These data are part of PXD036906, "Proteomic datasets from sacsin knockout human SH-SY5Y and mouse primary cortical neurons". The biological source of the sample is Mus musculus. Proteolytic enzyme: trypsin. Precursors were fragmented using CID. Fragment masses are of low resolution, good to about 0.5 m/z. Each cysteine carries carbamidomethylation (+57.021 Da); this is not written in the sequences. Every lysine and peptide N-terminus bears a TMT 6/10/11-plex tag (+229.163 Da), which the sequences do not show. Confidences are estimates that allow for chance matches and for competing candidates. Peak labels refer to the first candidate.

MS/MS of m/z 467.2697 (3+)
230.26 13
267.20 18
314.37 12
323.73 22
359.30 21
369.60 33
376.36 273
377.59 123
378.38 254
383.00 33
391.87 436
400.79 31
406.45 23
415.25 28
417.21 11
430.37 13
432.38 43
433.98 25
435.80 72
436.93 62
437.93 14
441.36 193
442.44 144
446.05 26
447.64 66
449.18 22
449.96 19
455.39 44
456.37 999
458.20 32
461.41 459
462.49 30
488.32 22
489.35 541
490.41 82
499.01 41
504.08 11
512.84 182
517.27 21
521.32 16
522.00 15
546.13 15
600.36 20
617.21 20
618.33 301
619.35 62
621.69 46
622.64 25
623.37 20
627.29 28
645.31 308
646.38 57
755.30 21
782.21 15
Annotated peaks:
376.36: y1 +K
489.35: y2 +I
618.33: y3 +E
755.30: y4 +H
378.38: y4(2+)
517.27: b3 +EAS
645.31: b4 +Q
391.87: b5(2+) +H
456.37: b6(2+) +E
512.84: b7(2+) +I
600.36: y3-18
461.41: precursor-18(3+)
490.41: y2 13C
619.35: y3 13C
646.38: b4 13C
Sequences that fit:
1. EASQHEIK [99%]
Molecular formula: C55[13C]8H104N14[15N]2O19
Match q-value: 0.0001
From protein: Liprin-alpha-2 (Ppfia2, Q8BSS9)
Observed mass: 1398.787 Da